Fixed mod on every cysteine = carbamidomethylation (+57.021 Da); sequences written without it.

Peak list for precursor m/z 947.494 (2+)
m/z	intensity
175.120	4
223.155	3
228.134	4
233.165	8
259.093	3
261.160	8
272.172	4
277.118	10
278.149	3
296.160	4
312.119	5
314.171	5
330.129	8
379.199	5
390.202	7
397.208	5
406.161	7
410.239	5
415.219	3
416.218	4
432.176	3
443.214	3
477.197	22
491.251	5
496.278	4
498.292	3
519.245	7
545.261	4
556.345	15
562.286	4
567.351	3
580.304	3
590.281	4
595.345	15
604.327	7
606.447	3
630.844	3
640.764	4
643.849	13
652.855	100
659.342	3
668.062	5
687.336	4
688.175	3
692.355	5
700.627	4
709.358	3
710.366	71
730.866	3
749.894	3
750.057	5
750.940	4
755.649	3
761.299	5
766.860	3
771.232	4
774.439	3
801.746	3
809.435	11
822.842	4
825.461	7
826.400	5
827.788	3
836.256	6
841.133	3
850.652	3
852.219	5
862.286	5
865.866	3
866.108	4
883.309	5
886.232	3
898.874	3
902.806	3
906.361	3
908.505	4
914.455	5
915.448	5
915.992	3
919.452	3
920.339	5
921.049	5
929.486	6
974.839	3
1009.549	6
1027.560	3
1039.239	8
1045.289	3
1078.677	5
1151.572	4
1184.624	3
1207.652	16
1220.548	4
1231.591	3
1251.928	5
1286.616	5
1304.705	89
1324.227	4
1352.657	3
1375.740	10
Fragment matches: 379.199 -> y3 +TMK, 710.366 -> y6 +PPH, 809.435 -> y7 +V, 908.505 -> y8 +V, 1009.549 -> y9 +T, 1207.652 -> y11 +PT, 604.327 -> y11++, 1304.705 -> y12 +P, 652.855 -> y12++, 1375.740 -> y13 +A, 261.160 -> b2 +IF, 390.202 -> b3 +E, 519.245 -> b4 +E, 590.281 -> b5 +A, 687.336 -> b6 +P, 1184.624 -> b11, 692.355 -> y6-H2O, 496.278 -> y9-H2O++, 643.849 -> y12-H2O++, 233.165 -> a2, 491.251 -> a4, 562.286 -> a5, 659.342 -> a6, 259.093 -> internal EE, 277.118 -> internal FE, 278.149 -> internal PPT-H2O, 296.160 -> internal PPT, 312.119 -> internal EEA-H2O, 330.129 -> internal EEA, 397.208 -> internal PPTT, 406.161 -> internal FEE, 477.197 -> internal FEEA, 498.292 -> internal PTTVV, 595.345 -> internal PPTTVV
Best candidate: IFEEAPPTTVVPPHTMK
Chance of being right: 99%
Modified residues: none
Monoisotopic mass: 1892.9706 Da
Share of listed intensity explained: 64%
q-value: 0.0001
Protein: Acetyl-CoA carboxylase ACC1 (ACC1, S8FE00)

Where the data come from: Species sampled: Toxoplasma gondii ME49. Proximity-labelling proteomics in Toxoplasma gondii to map protein neighbourhoods of the inner conoid. CF5-TurboID samples were compared with cytosolic TurboID controls, and N- and C-terminal ICAT TurboID fusions were compared with matching controls, with two to three biological replicates each. Sample details: extract: streptavidin enrichment of biotinylated proteins, in-gel tryptic digest. Proteolysis was carried out with trypsin.